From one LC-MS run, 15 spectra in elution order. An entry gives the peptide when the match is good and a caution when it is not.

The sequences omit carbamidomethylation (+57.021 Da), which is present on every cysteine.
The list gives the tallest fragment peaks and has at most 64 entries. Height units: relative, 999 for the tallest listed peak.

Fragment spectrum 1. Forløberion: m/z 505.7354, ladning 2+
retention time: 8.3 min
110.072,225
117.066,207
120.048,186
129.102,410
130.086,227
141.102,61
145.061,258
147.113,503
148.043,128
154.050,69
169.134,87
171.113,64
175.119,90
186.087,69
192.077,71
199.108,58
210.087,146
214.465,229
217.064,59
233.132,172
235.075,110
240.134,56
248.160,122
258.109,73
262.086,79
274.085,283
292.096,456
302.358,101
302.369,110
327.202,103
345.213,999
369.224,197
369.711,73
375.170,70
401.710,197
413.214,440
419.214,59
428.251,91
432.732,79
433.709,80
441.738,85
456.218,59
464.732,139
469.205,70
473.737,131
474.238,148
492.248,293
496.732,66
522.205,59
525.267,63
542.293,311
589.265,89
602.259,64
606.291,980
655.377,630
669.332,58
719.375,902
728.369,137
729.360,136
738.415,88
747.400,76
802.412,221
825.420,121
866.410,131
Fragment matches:
- y1, 147.113
- y7, 747.400
- y1-H2O, 129.102
- y1-NH3, 130.086
- a1, 120.048
- a2, 235.075
Peptide call: M[Oxidation]DNTNTGLK picked at isotope +1 - 45%; other - 55%
Measured neutral mass: 1009.456 Da (M+1 peak)

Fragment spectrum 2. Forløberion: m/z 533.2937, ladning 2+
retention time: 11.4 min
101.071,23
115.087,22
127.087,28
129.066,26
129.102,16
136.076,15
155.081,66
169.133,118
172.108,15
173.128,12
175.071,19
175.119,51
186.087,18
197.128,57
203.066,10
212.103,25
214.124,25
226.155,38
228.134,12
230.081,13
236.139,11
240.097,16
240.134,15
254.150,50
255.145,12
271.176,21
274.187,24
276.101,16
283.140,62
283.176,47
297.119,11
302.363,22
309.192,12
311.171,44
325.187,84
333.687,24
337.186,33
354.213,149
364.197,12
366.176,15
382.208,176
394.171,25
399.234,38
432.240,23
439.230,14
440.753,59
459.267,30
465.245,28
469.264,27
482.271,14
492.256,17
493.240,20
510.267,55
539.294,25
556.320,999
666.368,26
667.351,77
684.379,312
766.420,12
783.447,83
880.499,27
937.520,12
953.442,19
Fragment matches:
- y1, 175.119
- y2, 274.187
- y4, 459.267
- y5, 556.320
- y6, 684.379
- y7, 783.447
- y8, 880.499
- y8++, 440.753
- y9, 937.520
- y9++, 469.264
- b2, 129.066
- b3, 186.087
- b4, 283.140
- b5, 382.208
- b6, 510.267
- y5-NH3, 539.294
- y6-NH3, 667.351
- y7-NH3, 766.420
- y8-NH3++, 432.240
- b5-H2O, 364.197
- b6-H2O, 492.256
- b6-NH3, 493.240
- a2, 101.071
- a4, 255.145
- a5, 354.213
- a6, 482.271
- int(GP-CO), 127.087
- int(GP), 155.081
- int(PV-CO), 169.133
- int(PV), 197.128
- int(GGP), 212.103
- int(VQ), 228.134
- int(GPV), 254.150
- int(GGPV), 311.171
- int(PVQ), 325.187
Peptide call: AGGPVQPGQVR - 99%
Chemical formula: C45H76N16O14; Calculated monoisotopic mass: 1064.5727 Da; Mass error: +0.1 ppm; Measured neutral mass: 1064.573 Da; Specificity: one end was not made by the enzyme

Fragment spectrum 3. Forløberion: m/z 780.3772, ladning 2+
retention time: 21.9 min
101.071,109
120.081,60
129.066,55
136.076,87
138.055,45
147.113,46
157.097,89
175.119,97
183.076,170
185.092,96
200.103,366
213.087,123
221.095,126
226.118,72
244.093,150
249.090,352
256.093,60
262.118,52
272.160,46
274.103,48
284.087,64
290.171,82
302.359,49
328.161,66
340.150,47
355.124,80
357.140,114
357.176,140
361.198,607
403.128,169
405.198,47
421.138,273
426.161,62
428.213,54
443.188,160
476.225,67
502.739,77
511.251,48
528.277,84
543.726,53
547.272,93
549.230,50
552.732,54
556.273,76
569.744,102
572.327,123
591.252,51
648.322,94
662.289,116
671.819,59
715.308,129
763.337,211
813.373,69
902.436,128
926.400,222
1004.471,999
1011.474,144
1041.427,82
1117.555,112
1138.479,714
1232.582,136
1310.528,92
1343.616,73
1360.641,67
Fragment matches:
- y1, 147.113
- y2, 290.171
- y3, 405.198
- y5, 547.272
- y6, 648.322
- y9, 1004.471
- y9++, 502.739
- y10, 1117.555
- y11, 1232.582
- y12, 1360.641
- b2, 200.103
- b3, 328.161
- b4, 443.188
- b5, 556.273
- y2-H2O, 272.160
- y12-NH3, 1343.616
- y12-H2O++, 671.819
- b2-NH3, 183.076
- b4-NH3, 426.161
- a5, 528.277
- int(QDL), 357.176
- Imm-Q, 101.071
Peptide call: AQQDLPQMTAADE[Methyl]K - 90%
Chemical formula: C64H106N18O25S; Calculated monoisotopic mass: 1558.7297 Da; Mass error: +6.5 ppm; Measured neutral mass: 1558.740 Da

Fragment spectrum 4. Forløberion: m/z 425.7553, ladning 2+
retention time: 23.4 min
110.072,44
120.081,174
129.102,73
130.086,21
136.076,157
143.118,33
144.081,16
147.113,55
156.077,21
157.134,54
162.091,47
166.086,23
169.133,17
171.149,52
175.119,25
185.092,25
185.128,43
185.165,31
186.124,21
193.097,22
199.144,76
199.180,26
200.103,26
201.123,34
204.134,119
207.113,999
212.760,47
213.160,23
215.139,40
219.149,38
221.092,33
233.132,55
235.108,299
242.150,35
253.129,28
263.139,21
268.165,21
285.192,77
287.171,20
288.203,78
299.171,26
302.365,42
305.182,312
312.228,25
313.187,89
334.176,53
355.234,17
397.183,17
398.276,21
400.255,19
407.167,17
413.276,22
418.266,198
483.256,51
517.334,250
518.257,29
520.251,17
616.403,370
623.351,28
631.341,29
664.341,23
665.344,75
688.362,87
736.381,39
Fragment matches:
- y1, 147.113
- y2, 204.134
- y3, 305.182
- y4, 418.266
- y5, 517.334
- y6, 616.403
- b2, 235.108
- b3, 334.176
- y1-H2O, 129.102
- y1-NH3, 130.086
- y2-H2O, 186.124
- y3-H2O, 287.171
- y4-H2O, 400.255
- y4-NH3++, 201.123
- a2, 207.113
- int(VV-CO), 171.149
- int(VI-CO), 185.165
- int(VV), 199.144
- int(VI), 213.160
- int(IT), 215.139
- int(VVI), 312.228
- int(VVIT), 413.276
- Imm-F, 120.081
Peptide call: SFVVITGK - 99%
Chemical formula: C40H67N9O11; Calculated monoisotopic mass: 849.4960 Da; Mass error: +0.1 ppm; From protein: IcmF protein (icmF, O54529); Measured neutral mass: 849.496 Da; Specificity: one end was not made by the enzyme

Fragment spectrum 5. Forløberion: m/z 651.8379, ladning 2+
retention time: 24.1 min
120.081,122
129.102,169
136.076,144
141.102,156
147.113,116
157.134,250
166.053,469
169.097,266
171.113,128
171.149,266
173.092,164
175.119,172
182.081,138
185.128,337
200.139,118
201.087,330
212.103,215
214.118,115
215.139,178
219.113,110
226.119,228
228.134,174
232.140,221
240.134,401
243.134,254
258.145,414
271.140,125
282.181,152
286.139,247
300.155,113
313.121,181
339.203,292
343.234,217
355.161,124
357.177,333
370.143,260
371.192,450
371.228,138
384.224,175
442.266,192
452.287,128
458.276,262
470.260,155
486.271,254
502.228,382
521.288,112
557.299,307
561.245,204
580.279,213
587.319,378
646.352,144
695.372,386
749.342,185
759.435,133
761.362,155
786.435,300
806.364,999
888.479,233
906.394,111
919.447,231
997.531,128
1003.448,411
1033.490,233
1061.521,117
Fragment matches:
- y1, 175.119
- y2, 232.140
- y7, 749.342
- y8, 806.364
- y9, 919.447
- y10, 1033.490
- b2, 171.113
- b4, 384.224
- b8-NH3, 695.372
Peptide call: LGVNLGGTTE[Methyl]DGR - 75%; LGVNLGGTTED[Methyl]GR - 10%; other - 15%
Localization is not certain.
From protein: NADH-quinone oxidoreductase subunit E (nuoE, A0A129CM09); Measured neutral mass: 1301.661 Da

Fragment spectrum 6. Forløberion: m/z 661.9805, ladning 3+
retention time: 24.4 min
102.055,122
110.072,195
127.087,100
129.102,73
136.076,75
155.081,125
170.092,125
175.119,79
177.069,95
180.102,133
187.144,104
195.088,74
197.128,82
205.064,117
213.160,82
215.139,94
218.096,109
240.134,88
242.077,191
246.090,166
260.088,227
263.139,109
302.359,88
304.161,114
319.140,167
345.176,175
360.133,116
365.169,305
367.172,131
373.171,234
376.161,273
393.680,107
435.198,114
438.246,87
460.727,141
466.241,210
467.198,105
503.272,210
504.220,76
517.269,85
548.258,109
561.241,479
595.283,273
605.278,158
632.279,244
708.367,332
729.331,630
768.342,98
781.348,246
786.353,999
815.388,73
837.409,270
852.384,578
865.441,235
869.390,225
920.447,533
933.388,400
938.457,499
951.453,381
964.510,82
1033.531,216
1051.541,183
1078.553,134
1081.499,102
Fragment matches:
- y2, 319.140
- y3, 376.161
- y4, 504.220
- y5, 561.241
- y6, 632.279
- y7, 729.331
- y7++, 365.169
- y8, 786.353
- y8++, 393.680
- y9, 933.388
- y9++, 467.198
- b4, 367.172
- b5, 466.241
- b6, 595.283
- b7, 708.367
- b8, 837.409
- b9, 938.457
- b10, 1051.541
- y9-CH4SO++, 435.198
- y16-NH3++, 869.390
- b9-H2O, 920.447
- b9-H2O++, 460.727
- b10-H2O, 1033.531
- b10-H2O++, 517.269
- a5, 438.246
- int(GP-CO), 127.087
- int(GP), 155.081
- int(M[Oxidation]G-CO), 177.069
- int(TL-CO), 187.144
- int(GH), 195.088
- int(TL-H2O), 197.128
- int(M[Oxidation]G), 205.064
- int(TL), 215.139
- int(PAGQGH), 548.258
- Imm-E, 102.055
- Imm-H, 110.072
- Imm-Y, 136.076
Peptide call: GTAHVEIETLM[Oxidation]GPAGQGHY - 99%
Chemical formula: C85H130N24O29S; Calculated monoisotopic mass: 1982.9156 Da; Mass error: +2.0 ppm; Measured neutral mass: 1982.920 Da; Specificity: one end was not made by the enzyme

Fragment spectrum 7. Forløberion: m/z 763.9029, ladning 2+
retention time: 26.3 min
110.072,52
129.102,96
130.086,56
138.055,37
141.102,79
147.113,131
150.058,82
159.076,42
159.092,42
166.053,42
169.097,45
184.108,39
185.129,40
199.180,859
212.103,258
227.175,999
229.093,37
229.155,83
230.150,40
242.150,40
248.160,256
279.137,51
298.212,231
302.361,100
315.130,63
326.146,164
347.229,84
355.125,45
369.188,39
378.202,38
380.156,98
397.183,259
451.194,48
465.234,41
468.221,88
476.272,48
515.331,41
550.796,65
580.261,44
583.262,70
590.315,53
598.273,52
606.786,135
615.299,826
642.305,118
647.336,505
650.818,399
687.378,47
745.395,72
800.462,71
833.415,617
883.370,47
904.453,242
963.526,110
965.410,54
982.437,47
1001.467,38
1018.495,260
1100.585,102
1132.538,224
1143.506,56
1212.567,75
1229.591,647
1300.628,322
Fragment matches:
- y1, 147.113
- y2, 248.160
- y3, 347.229
- y4, 476.272
- y5, 590.315
- y6, 647.336
- y7, 833.415
- y8, 904.453
- y9, 1018.495
- y10, 1132.538
- y11, 1229.591
- y11++, 615.299
- y12, 1300.628
- y12++, 650.818
- b2, 227.175
- b3, 298.212
- y1-H2O, 129.102
- y1-NH3, 130.086
- y2-H2O, 230.150
- y9-NH3, 1001.467
- y11-NH3, 1212.567
- y11-NH3++, 606.786
- y12-NH3++, 642.305
- a2, 199.180
- int(AP-CO), 141.102
- int(AP), 169.097
- int(PN-CO), 184.108
- int(IA), 185.129
- int(PN), 212.103
- int(NN), 229.093
- int(PNN), 326.146
- int(APNN), 397.183
- int(PNNAW), 583.262
- Imm-W, 159.092
Peptide call: IIAPNNAWGNEVTK - 99%
Chemical formula: C68H107N19O21; Calculated monoisotopic mass: 1525.7889 Da; Mass error: +1.5 ppm; Measured neutral mass: 1525.791 Da; Specificity: one end was not made by the enzyme

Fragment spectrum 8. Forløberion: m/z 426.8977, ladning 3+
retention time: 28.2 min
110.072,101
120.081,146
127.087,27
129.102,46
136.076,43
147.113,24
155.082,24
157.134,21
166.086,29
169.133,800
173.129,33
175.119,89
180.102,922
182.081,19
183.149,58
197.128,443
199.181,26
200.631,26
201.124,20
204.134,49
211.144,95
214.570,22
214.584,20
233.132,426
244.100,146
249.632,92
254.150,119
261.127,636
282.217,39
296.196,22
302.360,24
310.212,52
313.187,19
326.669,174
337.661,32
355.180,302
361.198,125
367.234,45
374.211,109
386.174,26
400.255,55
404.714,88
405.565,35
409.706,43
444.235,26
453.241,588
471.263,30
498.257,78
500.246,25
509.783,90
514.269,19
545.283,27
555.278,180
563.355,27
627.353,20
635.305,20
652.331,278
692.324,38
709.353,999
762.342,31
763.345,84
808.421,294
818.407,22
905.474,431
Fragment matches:
- y1, 175.119
- y2, 361.198
- y3, 498.257
- y3++, 249.632
- y4, 555.278
- y5, 652.331
- y5++, 326.669
- y6, 709.353
- y6++, 355.180
- y7, 808.421
- y7++, 404.714
- y8, 905.474
- y8++, 453.241
- y9++, 509.783
- b2, 261.127
- b3, 374.211
- b4, 471.263
- b6, 627.353
- y5-NH3, 635.305
- y6-NH3, 692.324
- b2-CH4SO, 197.128
- b3-CH4SO, 310.212
- b6-CH4SO, 563.355
- a2, 233.132
- precursor-CH4SO+++, 405.565
- int(GP-CO), 127.087
- int(GP), 155.082
- int(IP-CO), 183.149
- int(IP), 211.144
- int(PVG), 254.150
- int(IPVG), 367.234
- int(PVGPGH), 545.283
- Imm-H, 110.072
Peptide call: IM[Oxidation]IPVGPGHWR - 99%
Chemical formula: C59H91N17O13S; Calculated monoisotopic mass: 1277.6703 Da; Mass error: +0.8 ppm; Measured neutral mass: 1277.671 Da; Specificity: one end was not made by the enzyme

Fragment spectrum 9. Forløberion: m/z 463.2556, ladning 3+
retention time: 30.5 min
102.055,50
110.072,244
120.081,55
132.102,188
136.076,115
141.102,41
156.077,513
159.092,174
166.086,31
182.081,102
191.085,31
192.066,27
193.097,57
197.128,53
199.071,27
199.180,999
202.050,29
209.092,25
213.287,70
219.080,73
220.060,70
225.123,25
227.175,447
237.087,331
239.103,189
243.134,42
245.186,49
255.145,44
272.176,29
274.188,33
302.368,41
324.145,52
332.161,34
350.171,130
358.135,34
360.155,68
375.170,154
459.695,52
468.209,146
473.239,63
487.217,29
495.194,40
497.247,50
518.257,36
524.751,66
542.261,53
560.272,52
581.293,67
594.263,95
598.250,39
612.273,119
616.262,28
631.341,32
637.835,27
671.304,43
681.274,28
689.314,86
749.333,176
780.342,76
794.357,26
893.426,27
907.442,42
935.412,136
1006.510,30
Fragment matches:
- y1, 156.077
- y2, 255.145
- y4, 497.247
- y5, 612.273
- y6, 749.333
- y6++, 375.170
- y7, 935.412
- y7++, 468.209
- y8++, 524.751
- y8+++, 350.171
- y9++, 581.293
- y10++, 637.835
- b2, 227.175
- y5-H2O, 594.263
- y7-NH3++, 459.695
- a2, 199.180
- int(WH), 324.145
- int(DNQ), 358.135
- int(HDNQ), 495.194
- Imm-H, 110.072
- Imm-W, 159.092
Peptide call: ILIIWHDNQVH - 99%
Chemical formula: C65H98N18O16; Calculated monoisotopic mass: 1386.7408 Da; Mass error: +3.0 ppm; Measured neutral mass: 1386.745 Da; Specificity: one end was not made by the enzyme

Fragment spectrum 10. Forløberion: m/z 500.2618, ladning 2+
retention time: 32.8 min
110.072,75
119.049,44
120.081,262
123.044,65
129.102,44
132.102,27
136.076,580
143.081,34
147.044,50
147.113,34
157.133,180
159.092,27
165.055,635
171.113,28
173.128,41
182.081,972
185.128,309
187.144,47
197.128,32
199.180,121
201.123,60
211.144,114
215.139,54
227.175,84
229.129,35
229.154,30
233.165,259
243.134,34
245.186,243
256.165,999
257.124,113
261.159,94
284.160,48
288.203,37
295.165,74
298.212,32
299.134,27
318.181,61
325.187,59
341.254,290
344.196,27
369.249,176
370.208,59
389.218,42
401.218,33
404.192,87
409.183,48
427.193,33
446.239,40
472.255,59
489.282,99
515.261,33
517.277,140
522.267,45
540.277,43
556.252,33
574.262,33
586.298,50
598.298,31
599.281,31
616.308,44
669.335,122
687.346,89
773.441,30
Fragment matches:
- y1, 182.081
- y2, 295.165
- b2, 261.159
- b3, 318.181
- b4, 389.218
- b5, 446.239
- b6, 517.277
- b7-H2O, 586.298
- b8-H2O, 687.346
- a2, 233.165
- a6, 489.282
- int(GAGA), 257.124
- Imm-F, 120.081
- Imm-Y, 136.076
Peptide call: FIGAGASTIY - 99%
Chemical formula: C47H70N10O14; Calculated monoisotopic mass: 998.5073 Da; Mass error: +1.7 ppm; Measured neutral mass: 998.509 Da; Specificity: one end was not made by the enzyme

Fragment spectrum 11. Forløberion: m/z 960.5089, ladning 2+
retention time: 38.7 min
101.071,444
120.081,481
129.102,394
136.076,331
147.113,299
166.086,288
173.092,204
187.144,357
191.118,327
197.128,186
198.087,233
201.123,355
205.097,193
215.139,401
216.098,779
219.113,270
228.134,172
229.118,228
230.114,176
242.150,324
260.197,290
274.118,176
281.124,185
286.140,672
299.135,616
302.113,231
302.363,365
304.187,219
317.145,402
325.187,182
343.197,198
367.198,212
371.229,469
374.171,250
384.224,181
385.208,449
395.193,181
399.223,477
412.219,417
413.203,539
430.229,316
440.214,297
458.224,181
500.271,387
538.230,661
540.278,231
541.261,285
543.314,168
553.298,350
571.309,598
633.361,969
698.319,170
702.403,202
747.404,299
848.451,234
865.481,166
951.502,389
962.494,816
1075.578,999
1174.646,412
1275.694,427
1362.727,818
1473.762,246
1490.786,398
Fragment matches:
- y1, 147.113
- y2, 260.197
- y5, 633.361
- y6, 747.404
- y7, 848.451
- y8, 962.494
- y9, 1075.578
- y10, 1174.646
- y11, 1275.694
- y12, 1362.727
- y13, 1490.786
- b2, 216.098
- b3, 317.145
- b4, 430.229
- y1-H2O, 129.102
- y3-H2O, 371.229
- y13-NH3, 1473.762
- b2-H2O, 198.087
- b3-H2O, 299.135
- b4-H2O, 412.219
- b4-NH3, 413.203
- b5-H2O, 540.278
- b5-NH3, 541.261
- a1, 101.071
- precursor-H2O++, 951.502
- int(TI-CO), 187.144
- int(TI-H2O), 197.128
- int(TV), 201.123
- int(TI), 215.139
- int(IN), 228.134
- int(IQ), 242.150
- int(TIQ-H2O), 325.187
- int(TIQ), 343.197
- int(PFE), 374.171
- Imm-F, 120.081
Peptide call: QSTIQSTVINTNPFEIK - 99%
Chemical formula: C84H138N22O29; Calculated monoisotopic mass: 1919.0000 Da; Mass error: +1.7 ppm; Measured neutral mass: 1919.003 Da; Specificity: one end was not made by the enzyme

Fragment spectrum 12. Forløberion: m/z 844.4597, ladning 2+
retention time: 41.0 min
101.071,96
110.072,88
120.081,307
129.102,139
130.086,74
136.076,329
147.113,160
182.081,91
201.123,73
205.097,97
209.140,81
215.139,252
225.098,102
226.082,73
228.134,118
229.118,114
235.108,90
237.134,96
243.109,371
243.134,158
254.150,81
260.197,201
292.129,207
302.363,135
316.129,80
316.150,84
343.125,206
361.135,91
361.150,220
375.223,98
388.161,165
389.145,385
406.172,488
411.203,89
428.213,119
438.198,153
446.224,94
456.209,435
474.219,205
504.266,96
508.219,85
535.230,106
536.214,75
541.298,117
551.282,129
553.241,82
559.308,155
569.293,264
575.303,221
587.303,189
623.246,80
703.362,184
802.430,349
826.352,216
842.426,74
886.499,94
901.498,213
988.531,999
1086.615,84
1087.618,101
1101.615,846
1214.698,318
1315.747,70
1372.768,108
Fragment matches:
- y1, 147.113
- y2, 260.197
- y3, 375.223
- y4, 504.266
- y5, 575.303
- y6, 703.362
- y7, 802.430
- y8, 901.498
- y9, 988.531
- y10, 1101.615
- y11, 1214.698
- y12, 1315.747
- y13, 1372.768
- b2, 229.118
- b3, 316.150
- b5, 474.219
- b6, 587.303
- y1-H2O, 129.102
- y1-NH3, 130.086
- b5-H2O, 456.209
- b6-H2O, 569.293
- a2, 201.123
- a5, 446.224
- a6, 559.308
- int(TI), 215.139
- int(VQ), 228.134
- int(N[Deamidated]SGT), 361.135
- int(VQAE), 428.213
- Imm-Q, 101.071
Peptide call: LN[Deamidated]SGTIISVVQAEDLK - 98%
Chemical formula: C73H126N18O27; Calculated monoisotopic mass: 1686.9040 Da; Mass error: +0.5 ppm; From protein: Uncharacterized protein (C3928_07205, A0A0C9MJM3); Measured neutral mass: 1686.905 Da

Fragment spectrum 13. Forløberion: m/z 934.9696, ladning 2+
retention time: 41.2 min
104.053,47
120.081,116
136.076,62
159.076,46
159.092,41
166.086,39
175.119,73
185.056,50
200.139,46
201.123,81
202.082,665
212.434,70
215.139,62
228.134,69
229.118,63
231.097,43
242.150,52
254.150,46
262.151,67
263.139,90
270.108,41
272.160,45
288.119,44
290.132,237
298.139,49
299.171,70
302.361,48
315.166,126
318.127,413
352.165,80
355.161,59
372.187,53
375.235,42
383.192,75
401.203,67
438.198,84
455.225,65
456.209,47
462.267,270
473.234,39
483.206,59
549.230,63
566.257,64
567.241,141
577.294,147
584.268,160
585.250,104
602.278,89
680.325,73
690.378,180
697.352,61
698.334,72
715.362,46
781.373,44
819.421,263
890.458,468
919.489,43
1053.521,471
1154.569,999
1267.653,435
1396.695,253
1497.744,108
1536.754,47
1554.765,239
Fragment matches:
- y1, 175.119
- y2, 262.151
- y3, 375.235
- y4, 462.267
- y5, 577.294
- y6, 690.378
- y7, 819.421
- y8, 890.458
- y9, 1053.521
- y10, 1154.569
- y11, 1267.653
- y12, 1396.695
- y13, 1497.744
- y14, 1554.765
- b2, 202.082
- b3, 315.166
- b4, 372.187
- b5, 473.234
- b6, 602.278
- b7, 715.362
- y14-H2O, 1536.754
- b2-NH3, 185.056
- b3-NH3, 298.139
- b4-NH3, 355.161
- b5-H2O, 455.225
- b5-NH3, 456.209
- b6-H2O, 584.268
- b6-NH3, 585.250
- b7-H2O, 697.352
- b7-NH3, 698.334
- int(GT), 159.076
- int(NL-CO), 200.139
- int(SL), 201.123
- int(IT), 215.139
- int(NL), 228.134
- int(LD), 229.118
- int(TE), 231.097
- int(LGT-H2O), 254.150
- int(GTE-H2O), 270.108
- int(LGT), 272.160
- int(GTE), 288.119
- int(LGTE), 401.203
- Imm-Y, 136.076
Peptide call: SNLGTEITYAELDSLSR - 99%
Chemical formula: C79H129N21O31; Calculated monoisotopic mass: 1867.9163 Da; Mass error: +4.4 ppm; Measured neutral mass: 1867.925 Da; Specificity: one end was not made by the enzyme

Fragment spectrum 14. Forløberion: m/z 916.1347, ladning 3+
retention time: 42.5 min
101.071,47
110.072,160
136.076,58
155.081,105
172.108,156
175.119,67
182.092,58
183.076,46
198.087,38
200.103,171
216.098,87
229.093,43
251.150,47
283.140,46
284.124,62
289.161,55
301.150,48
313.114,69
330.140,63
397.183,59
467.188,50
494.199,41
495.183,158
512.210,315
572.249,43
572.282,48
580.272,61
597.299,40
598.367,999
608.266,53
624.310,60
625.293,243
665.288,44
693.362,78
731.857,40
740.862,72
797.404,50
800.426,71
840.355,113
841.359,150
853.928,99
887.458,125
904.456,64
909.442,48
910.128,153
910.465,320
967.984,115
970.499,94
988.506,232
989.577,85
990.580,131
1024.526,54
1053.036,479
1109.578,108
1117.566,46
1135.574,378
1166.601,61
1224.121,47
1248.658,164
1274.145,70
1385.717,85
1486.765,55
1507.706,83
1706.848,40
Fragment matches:
- y1, 175.119
- y2, 289.161
- y5, 598.367
- y7, 800.426
- y8, 887.458
- y9, 988.506
- y10, 1135.574
- y11, 1248.658
- y12, 1385.717
- y12++, 693.362
- y13, 1486.765
- y15, 1706.848
- y15++, 853.928
- y16++, 910.465
- y17++, 967.984
- y18++, 1024.526
- y19++, 1053.036
- y20++, 1109.578
- y21++, 1166.601
- y23++, 1274.145
- b2, 200.103
- b3, 301.150
- y9-H2O, 970.499
- y10-H2O, 1117.566
- b2-H2O, 182.092
- b2-NH3, 183.076
- b3-H2O, 283.140
- b3-NH3, 284.124
- b4-H2O, 397.183
- b5-NH3, 512.210
- b6-H2O, 624.310
- b6-NH3, 625.293
- b9-H2O, 909.442
- b14-H2O++, 740.862
- b15-H2O++, 797.404
- a1, 101.071
- a2, 172.108
- precursor-H2O+++, 910.128
- int(TN-H2O), 198.087
- int(TN), 216.098
- int(NN), 229.093
- int(HL), 251.150
- int(TNN), 330.140
- Imm-H, 110.072
- Imm-Y, 136.076
Peptide call: QATNNIGLDIGYTHLFTSSDPVINR - 99%
Chemical formula: C120H188N34O40; Calculated monoisotopic mass: 2745.3722 Da; Mass error: +3.7 ppm; Measured neutral mass: 2745.382 Da; Specificity: one end was not made by the enzyme

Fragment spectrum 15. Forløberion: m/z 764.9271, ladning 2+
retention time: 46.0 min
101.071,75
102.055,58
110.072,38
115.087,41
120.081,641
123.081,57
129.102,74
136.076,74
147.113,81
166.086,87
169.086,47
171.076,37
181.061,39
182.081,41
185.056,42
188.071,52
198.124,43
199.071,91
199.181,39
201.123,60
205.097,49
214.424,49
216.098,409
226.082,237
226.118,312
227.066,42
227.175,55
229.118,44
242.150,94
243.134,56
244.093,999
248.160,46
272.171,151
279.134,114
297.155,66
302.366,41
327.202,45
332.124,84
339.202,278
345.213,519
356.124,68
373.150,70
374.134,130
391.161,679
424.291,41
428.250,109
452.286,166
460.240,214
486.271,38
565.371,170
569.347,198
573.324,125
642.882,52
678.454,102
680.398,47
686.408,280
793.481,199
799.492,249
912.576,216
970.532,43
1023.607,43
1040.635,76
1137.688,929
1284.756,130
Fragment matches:
- y1, 147.113
- y2, 248.160
- y3, 345.213
- y4, 460.240
- y5, 573.324
- y6, 686.408
- y7, 799.492
- y8, 912.576
- y9, 1040.635
- y10, 1137.688
- y10++, 569.347
- y11, 1284.756
- y11++, 642.882
- b2, 244.093
- b3, 391.161
- y1-H2O, 129.102
- y3-H2O, 327.202
- y9-NH3, 1023.607
- b2-H2O, 226.082
- b2-NH3, 227.066
- b3-H2O, 373.150
- b3-NH3, 374.134
- a2, 216.098
- int(PQ-CO), 198.124
- int(LI-CO), 199.181
- int(ID-CO), 201.123
- int(PQ), 226.118
- int(LI), 227.175
- int(ID), 229.118
- int(QL), 242.150
- int(PQL), 339.202
- int(PQLI), 452.286
- int(FPQL), 486.271
- int(PQLIL), 565.371
- int(PQLILI), 678.454
- Imm-Q, 101.071
- Imm-E, 102.055
- Imm-F, 120.081
Peptide call: NEFPQLILIDPTK picked at isotope +1 - 99%
Chemical formula: C71H114N16O21; Calculated monoisotopic mass: 1526.8344 Da; Measured neutral mass: 1527.840 Da (M+1 peak)

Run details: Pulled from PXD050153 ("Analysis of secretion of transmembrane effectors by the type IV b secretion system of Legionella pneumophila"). The sample comes from Legionella pneumophila. Protease: trypsin. Fragmentation by HCD; spectra measured on Q Exactive.